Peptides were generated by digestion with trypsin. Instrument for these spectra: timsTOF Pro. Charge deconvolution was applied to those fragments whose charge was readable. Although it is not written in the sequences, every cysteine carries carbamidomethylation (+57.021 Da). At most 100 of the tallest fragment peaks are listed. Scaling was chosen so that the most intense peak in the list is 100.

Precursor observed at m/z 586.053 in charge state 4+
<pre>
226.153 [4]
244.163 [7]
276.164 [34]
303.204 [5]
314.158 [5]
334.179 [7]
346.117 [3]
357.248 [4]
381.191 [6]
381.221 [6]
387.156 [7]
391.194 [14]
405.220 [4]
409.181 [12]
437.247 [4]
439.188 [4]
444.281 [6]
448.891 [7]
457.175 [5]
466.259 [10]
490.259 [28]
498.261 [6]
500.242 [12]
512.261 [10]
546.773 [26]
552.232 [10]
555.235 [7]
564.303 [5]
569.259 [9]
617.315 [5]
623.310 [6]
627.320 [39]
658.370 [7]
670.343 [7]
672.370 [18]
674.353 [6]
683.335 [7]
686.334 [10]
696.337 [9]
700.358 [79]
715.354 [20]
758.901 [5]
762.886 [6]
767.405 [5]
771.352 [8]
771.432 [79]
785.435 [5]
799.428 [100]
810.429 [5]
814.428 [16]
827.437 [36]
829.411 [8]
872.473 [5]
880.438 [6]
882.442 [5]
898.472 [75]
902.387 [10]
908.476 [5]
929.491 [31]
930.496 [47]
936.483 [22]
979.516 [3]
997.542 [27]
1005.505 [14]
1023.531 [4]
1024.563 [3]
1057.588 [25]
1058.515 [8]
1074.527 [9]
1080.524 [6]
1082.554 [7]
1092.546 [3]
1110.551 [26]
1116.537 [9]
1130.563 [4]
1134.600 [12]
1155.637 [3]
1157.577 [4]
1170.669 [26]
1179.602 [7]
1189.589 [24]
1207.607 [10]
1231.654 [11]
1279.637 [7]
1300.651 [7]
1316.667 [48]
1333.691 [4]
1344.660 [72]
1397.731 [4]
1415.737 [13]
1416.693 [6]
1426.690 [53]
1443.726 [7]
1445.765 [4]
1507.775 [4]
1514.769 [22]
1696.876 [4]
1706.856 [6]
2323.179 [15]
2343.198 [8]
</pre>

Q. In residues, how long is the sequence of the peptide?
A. Residues: 21.

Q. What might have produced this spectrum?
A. LDRDSLVHSSPHVALSHVDTR 99%

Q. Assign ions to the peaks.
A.
- y2, 276.164
- y5 2+, 314.158
- y3, 391.194
- y7-H2O 2+, 405.220
- HSSP internal, 409.181
- SLVH internal, 437.247
- b12 3+, 448.891
- y4, 490.259
- b4, 500.242
- b9 2+, 512.261
- b10-H2O 2+, 546.773
- b5-H2O, 569.259
- y5, 627.320
- a6, 672.370
- b6-NH3, 683.335
- y6-H2O, 696.337
- b6, 700.358
- y14-H2O 2+, 762.886
- a7, 771.432
- b7, 799.428
- b15 2+, 814.428
- y7, 827.437
- y8, 898.472
- b8, 936.483
- y9-H2O, 979.516
- y9, 997.542
- b9-H2O, 1005.505
- b9, 1023.531
- a10, 1082.554
- b10-H2O, 1092.546
- b10, 1110.551
- y10, 1134.600
- a11, 1179.602
- b11-H2O, 1189.589
- b11, 1207.607
- y11, 1231.654
- y12-H2O, 1300.651
- a12, 1316.667
- b12, 1344.660
- a13, 1415.737
- b13-NH3, 1426.690
- b13, 1443.726
- b14, 1514.769
- b16-H2O, 1696.876

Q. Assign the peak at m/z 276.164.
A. That's y2 at m/z 276.164, in other words the last 2 residues (TR), charge 1+.

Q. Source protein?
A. Prostaglandin F2 receptor negative regulator (Ptgfrn, Q9WV91), residues 334 to 354.